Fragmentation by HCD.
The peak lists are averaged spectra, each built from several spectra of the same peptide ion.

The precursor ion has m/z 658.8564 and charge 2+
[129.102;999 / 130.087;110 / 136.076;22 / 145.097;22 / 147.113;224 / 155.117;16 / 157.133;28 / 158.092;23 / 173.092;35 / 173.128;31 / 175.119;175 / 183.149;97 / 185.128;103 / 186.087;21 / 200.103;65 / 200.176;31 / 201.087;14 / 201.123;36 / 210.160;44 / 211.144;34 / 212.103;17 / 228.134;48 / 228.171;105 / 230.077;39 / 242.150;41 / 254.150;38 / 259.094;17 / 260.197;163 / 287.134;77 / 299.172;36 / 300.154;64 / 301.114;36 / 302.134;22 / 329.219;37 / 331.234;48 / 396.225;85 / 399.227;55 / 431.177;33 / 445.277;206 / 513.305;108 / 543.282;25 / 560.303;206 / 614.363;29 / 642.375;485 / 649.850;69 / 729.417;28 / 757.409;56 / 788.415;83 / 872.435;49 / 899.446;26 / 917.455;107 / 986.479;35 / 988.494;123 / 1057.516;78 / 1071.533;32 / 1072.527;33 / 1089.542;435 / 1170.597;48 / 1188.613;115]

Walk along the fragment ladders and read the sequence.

The precursor at m/z 658.8564 with charge 2+ has a neutral mass of 1315.698 Da.

The y series goes from the C-terminus, and its starting value is water plus a proton (19.018):
y1 147.113: +128.095 = K
y2 260.197: +113.084 = L/I
y3 331.234: +71.037 = A
y4 445.277: +114.043 = N
y5 560.303: +115.026 = a mass that would fit D
y7 788.415: +228.112 = tentatively D + L/I, or E + V, or M + P, order unknown
y8 917.455: +129.040 = E
y9 988.494: +71.039 = A
y10 1089.542: +101.048 = T
y11 1188.613: +99.071 = V
From: last y ion; to: whole peptide (MH+); difference: 128.09 = K

b series, N-terminal end first, starting from the mass of a proton (1.007):
b2 228.171: +227.164 = tentatively K + V, order unknown
b3 329.219: +101.048 = T
b? 757.409: +428.190 = a stretch that the mass alone does not identify
b? 872.435: +115.026 = a mass that would fit D
b? 986.479: +114.044 = N
b? 1057.516: +71.037 = A
b? 1170.597: +113.081 = L/I
Last b -> MH+ - H2O (whole peptide): 128.10 = K

Combined: KVTAE{228.112}{115.026}NALK. These steps give only the mass of each gap. L stands for leucine or isoleucine, which have the same mass.

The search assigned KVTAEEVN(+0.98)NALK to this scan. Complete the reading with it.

EV accounts for the 228.112 gap (calc. 228.111).
N(+0.98) accounts for the 115.026 gap (calc. 115.027).
Calculated mass 1315.698 Da; observed 1315.698 Da.

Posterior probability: 99%
Fragment assignments: 129.102 (y1-H2O); 130.087 (y1-NH3); 145.097 (int. TA-CO); 147.113 (y1); 157.133 (int. AL-CO); 158.092 (int. NA-CO); 173.092 (int. TA); 173.128 (int. VT-CO); 185.128 (int. AL); 186.087 (int. NA); 200.176 (a2); 201.087 (int. AE); 201.123 (int. VT); 210.160 (b2-H2O); 211.144 (b2-NH3); 228.171 (b2); 230.077 (int. N(+0.98)N); 259.094 (int. EE); 260.197 (y2); 299.172 (int. NAL); 301.114 (int. N(+0.98)NA); 302.134 (int. TAE); 329.219 (b3); 331.234 (y3); 431.177 (int. TAEE); 445.277 (y4); 543.282 (y5-NH3); 560.303 (y5); 649.850 (precursor-H2O++); 729.417 (a7); 757.409 (b7); 788.415 (y7); 872.435 (b8); 899.446 (y8-H2O); 917.455 (y8); 986.479 (b9); 988.494 (y9); 1057.516 (b10); 1071.533 (y10-H2O); 1072.527 (y10-H2O M+1); 1089.542 (y10); 1170.597 (b11); 1188.613 (y11)